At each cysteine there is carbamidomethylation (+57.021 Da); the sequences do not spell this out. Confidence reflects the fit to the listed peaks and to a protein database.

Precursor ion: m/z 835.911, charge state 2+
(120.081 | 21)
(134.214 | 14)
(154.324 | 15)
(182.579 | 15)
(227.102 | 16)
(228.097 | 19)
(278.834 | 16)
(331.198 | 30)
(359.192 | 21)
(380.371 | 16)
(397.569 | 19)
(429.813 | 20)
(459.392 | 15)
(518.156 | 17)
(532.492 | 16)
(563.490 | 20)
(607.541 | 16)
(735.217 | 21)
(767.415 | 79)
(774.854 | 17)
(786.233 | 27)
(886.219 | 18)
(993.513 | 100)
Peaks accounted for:
  767.415 y7
  993.513 y9 +PE
  359.192 b4
  228.097 b3-H2O
  331.198 a4
  227.102 internal PE
  120.081 Imm-F
Call: TSGIFGDPEPPAQAQR
Posterior probability: 60%
Observed mass: 1669.807 Da

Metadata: The analysed material came from Sparus aurata. Label-free shotgun proteomics of gilthead seabream liver to characterise the hepatic stress response. Three separate trials (overcrowding, repeated net handling with air exposure, and hypoxia) each compared a control group with a challenged group in triplicate tanks, with two fish sampled per tank. Sample conditions: material: liver; trial: overcrowding; time: 54 days. Protease for the digest: trypsin. The mass spectrometer used for acquisition was Q Exactive.